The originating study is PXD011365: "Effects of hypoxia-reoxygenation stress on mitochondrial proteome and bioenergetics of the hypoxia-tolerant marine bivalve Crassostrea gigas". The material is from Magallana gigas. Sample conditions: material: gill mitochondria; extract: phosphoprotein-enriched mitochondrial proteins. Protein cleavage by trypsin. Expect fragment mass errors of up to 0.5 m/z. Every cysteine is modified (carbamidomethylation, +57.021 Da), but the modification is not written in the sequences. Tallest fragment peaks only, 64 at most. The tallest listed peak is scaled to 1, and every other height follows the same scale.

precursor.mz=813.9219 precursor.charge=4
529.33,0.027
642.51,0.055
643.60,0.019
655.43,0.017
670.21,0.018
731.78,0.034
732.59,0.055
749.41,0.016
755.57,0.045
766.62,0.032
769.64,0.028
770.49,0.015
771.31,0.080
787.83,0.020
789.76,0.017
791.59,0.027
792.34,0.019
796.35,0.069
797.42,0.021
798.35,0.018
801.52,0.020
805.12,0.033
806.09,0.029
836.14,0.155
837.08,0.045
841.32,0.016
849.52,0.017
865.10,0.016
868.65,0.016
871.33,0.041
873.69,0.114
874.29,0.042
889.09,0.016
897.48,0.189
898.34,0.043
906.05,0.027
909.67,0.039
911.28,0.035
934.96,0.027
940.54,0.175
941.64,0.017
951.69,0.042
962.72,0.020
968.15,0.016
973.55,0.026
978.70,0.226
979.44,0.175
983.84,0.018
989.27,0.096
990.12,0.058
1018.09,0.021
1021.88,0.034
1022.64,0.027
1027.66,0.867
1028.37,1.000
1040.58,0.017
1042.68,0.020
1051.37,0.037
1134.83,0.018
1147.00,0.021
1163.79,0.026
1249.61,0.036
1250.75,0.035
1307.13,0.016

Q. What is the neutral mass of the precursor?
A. M = (m/z − 1.00728) × 4 = 3251.658 Da.

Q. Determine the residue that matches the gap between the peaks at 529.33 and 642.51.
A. The spacing of 113.18 matches leucine or isoleucine (L/I), whose residue mass is 113.08.

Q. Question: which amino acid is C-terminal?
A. It is arginine (R).

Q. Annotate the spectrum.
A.
* 529.33 = y4
* 642.51 = y5 +L
* 755.57 = y6 +I
* 836.14 = y22^3+
* 873.69 = y23^3+ +I
* 897.48 = y24^3+ +A
* 940.54 = y25^3+ +E
* 978.70 = y26^3+ +D
* 1027.66 = y27^3+ +F
* 1249.61 = b23^2+
* 989.27 = b27^3+
* 643.60 = y5 M+1

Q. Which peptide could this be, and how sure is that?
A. TAFDEAIAQLDAGKEDDYKDSTLILQLLR - 0.99

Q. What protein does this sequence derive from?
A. 14-3-3 protein gamma (CGI_10012556, K1PPQ1), residues 200 to 228 (other genes whose proteins hold it: 1).